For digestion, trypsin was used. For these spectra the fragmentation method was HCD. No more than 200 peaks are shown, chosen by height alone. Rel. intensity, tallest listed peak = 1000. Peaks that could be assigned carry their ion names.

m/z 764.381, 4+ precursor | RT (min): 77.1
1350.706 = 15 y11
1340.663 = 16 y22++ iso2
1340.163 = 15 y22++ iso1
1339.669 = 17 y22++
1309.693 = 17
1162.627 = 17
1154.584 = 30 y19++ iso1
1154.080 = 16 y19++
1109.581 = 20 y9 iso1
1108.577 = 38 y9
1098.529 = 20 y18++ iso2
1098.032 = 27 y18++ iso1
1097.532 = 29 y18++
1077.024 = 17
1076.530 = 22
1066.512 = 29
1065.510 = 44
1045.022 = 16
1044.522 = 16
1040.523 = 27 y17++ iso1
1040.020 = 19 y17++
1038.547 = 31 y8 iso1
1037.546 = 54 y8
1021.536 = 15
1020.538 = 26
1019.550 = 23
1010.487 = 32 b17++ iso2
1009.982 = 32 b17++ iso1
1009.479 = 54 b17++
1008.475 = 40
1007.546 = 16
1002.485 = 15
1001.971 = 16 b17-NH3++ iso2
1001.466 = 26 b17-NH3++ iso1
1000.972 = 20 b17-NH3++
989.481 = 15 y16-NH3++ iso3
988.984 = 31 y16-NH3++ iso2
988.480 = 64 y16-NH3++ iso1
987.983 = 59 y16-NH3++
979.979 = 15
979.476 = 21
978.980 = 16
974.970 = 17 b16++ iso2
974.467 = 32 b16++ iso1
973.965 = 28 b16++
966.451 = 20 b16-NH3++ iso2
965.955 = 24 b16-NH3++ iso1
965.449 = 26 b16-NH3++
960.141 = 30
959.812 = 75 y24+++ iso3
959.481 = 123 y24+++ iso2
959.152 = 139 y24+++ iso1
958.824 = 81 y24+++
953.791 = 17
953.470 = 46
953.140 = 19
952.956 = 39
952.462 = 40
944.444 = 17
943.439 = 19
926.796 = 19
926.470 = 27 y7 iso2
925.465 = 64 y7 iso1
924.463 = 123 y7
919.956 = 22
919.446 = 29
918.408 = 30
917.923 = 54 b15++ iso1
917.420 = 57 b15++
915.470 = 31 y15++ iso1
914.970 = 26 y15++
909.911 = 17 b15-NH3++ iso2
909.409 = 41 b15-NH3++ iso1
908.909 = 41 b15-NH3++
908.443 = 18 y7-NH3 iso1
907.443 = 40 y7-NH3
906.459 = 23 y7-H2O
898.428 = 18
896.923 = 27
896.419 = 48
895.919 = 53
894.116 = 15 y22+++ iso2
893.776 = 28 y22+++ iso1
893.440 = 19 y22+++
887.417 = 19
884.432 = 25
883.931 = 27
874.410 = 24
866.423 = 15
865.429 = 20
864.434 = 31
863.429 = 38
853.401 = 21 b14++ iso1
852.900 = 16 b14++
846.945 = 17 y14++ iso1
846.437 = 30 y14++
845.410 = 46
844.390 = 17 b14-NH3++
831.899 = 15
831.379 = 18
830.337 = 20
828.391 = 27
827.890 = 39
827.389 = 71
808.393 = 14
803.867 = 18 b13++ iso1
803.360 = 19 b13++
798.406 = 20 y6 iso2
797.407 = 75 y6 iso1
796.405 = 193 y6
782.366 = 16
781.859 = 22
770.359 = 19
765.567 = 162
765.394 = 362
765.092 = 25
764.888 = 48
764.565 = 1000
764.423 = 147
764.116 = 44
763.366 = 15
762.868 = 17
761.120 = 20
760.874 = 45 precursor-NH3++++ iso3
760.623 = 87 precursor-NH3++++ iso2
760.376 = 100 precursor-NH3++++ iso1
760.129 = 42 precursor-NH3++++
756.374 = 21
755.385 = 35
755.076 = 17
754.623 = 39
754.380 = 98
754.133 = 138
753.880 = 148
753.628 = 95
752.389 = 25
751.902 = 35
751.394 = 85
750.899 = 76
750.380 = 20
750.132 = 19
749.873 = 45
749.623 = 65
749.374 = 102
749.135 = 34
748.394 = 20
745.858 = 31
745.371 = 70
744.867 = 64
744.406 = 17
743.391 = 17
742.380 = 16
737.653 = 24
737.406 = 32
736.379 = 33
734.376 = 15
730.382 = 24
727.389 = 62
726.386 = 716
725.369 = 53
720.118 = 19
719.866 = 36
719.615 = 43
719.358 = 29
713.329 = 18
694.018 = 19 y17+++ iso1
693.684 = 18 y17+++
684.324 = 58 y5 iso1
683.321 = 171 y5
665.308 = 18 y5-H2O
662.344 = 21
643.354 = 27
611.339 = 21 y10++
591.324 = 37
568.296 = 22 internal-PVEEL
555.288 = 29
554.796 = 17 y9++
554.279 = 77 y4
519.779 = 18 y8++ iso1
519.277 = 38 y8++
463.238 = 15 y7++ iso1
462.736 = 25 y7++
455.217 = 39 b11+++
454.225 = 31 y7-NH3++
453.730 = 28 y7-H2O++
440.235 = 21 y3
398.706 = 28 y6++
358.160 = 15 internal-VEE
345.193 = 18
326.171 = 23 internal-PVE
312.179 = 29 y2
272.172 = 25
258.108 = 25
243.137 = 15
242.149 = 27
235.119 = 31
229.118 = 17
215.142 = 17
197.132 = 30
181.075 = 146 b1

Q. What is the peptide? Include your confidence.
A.
1. (carb)-HPVEELLDSYHNQVELALQIENQHR [0.99]

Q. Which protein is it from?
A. Phosphatidylinositol 4-phosphate 3-kinase C2 domain-containing subunit alpha (PIK3C2A, O00443), residues 548 to 572.

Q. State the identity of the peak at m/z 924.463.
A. m/z 924.463 is labelled y7, which refers to the last 7 residues (QIENQHR), charge 1+.

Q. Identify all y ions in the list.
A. y2, y3, y4, y5, y6, y7, y8, y9, y10, y11, y14, y15, y17, y18, y19, y22 and y24.

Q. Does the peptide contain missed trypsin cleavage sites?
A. Zero missed sites.